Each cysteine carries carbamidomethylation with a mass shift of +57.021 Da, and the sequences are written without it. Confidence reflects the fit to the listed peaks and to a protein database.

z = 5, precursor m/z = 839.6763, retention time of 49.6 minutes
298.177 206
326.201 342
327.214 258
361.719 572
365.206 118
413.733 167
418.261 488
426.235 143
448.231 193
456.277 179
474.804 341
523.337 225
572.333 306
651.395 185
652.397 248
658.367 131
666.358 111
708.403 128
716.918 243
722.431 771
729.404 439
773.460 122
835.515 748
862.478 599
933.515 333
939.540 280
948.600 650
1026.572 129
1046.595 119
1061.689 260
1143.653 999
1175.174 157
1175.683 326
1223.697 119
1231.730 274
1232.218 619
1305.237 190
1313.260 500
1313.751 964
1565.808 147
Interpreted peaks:
- 666.358: y6
- 862.478: y8 +PV
- 933.515: y9 +A
- 1046.595: y10 +L
- 1143.653: y11 +P
- 572.333: y11++
- 327.214: b3 +RAV
- 523.337: b5 +PV
- 651.395: b6 +Q
- 326.201: b6++
- 722.431: b7 +A
- 361.719: b7++
- 835.515: b8 +L
- 418.261: b8++
- 948.600: b9 +L
- 474.804: b9++
- 1061.689: b10 +L
- 652.397: b12++ +NQ
- 716.918: b13++ +E
- 773.460: b14++ +L
- 1175.174: b21++
- 1313.260: b23++ +IY
- 708.403: b13-NH3++
- 298.177: int(PVT)
- 426.235: int(LNPT)
- 448.231: int(PVHN)
- 658.367: int(PVHNPI)
- 1175.683: b21++ isotope
- 1313.751: b23++ isotope
Putative peptide: RAVPVQALLLNQELLLNPTHQIYPVTQ[Deamidated]PLAPVHNPISV (confidence 0.35); alternatively RAVPVQALLLNQELLLN[Deamidated]PTHQIYPVTQPLAPVHNPISV (confidence 0.35); alternatively RAVPVQALLLNQELLLNPTHQ[Deamidated]IYPVTQPLAPVHNPISV (confidence 0.15); alternatively RAVPVQALLLNQELLLNPTHQIYPVTQPLAPVHNPISV at M+1 (confidence 0.10)
Protein match: Beta-casein (CSN2, P05814)
Location: 189-226
Protein's organism: Homo sapiens

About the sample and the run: The sample material stems from Homo sapiens. Sample conditions: material: breast milk. Fragmented using HCD.